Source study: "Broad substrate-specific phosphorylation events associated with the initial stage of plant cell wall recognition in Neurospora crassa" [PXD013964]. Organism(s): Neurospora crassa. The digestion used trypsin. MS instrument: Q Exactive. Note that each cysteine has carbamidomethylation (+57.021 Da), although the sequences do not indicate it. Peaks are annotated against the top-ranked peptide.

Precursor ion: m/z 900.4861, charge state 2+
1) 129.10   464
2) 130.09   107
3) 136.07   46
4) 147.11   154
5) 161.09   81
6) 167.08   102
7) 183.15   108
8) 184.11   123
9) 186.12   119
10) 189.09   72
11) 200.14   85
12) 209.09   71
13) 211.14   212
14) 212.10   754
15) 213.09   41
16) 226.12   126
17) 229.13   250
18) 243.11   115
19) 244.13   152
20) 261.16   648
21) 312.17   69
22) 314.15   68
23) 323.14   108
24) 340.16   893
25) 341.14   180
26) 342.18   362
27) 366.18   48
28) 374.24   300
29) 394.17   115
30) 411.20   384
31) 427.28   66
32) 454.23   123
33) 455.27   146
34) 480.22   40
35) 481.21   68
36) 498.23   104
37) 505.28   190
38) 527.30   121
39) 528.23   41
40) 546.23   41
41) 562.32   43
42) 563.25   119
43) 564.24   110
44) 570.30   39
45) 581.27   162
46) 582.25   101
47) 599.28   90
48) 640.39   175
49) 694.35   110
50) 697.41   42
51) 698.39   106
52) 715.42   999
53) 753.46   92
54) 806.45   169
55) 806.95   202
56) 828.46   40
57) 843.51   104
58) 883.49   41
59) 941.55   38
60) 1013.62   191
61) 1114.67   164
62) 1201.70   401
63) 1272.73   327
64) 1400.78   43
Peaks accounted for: 147.11 [y1] | 261.16 [y2] | 374.24 [y3] | 505.28 [y4] | 715.42 [y6] | 843.51 [y7] | 1013.62 [y9] | 1114.67 [y10] | 1201.70 [y11] | 1272.73 [y12] | 1400.78 [y13] | 806.45 [y15^2+] | 189.09 [b2] | 528.23 [b5] | 599.28 [b6] | 129.10 [y1-H2O] | 130.09 [y1-NH3] | 244.13 [y2-NH3] | 698.39 [y6-NH3] | 581.27 [b6-H2O] | 582.25 [b6-NH3] | 161.09 [a2] | 183.15 [int. PL-CO] | 184.11 [int. PN-CO] | 186.12 [int. GK] | 211.14 [int. PL] | 212.10 [int. PN] | 243.11 [int. NQ] | 314.15 [int. NQA] | 340.16 [int. PNQ] | 342.18 [int. PLM] | 411.20 [int. PNQA] | 498.23 [int. PNQAS] | 806.95 [y15^2+ M+1]
ID: TSPNQASTIGKPLMINK
Conf.: 99%
Mods: none | Formula: C77H134N22O25S | Calculated monoisotopic mass: 1798.9611 Da | Precursor error: -1.9 ppm | Intensity explained: 76% | Backbone bonds with an ion: 12 of 16 | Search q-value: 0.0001 | Protein match: phenylalanine--tRNA ligase (NCU08888, Q1K6A2) | Position in protein: 373-389 | Taxon: Neurospora crassa | Order not fixed by the main ion series: T1-S2, P3-N4, I9-G10, P12-L13